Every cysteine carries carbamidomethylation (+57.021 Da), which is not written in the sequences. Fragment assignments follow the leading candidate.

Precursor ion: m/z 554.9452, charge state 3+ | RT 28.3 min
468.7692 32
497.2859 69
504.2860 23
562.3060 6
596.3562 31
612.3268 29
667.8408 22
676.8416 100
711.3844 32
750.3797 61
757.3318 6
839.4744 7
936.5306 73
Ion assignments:
468.77	y9^2
497.29	y5
504.29	y10^2
596.36	y6
612.33	y12^2
667.84	y13-H2O^2
676.84	y13^2
711.38	y7
750.38	y14^2
839.47	y8
936.53	y9
Best match: YFETDAPKDVPGAPR - high, 99%
PTMs: none
Bonds covered: 9 of 14
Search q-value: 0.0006
Neutral mass: 1661.814 Da
Order not shown by the fragments: T4-D5, P11-R15

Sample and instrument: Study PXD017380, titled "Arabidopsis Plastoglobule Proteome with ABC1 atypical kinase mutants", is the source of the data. The sample originates from Arabidopsis thaliana. Experimental condition: strain: Col-0; time: 2.5 weeks growth; medium: soil, 16 hour photoperiod. The proteins had been digested by trypsin. Mass spectrometer: Q Exactive.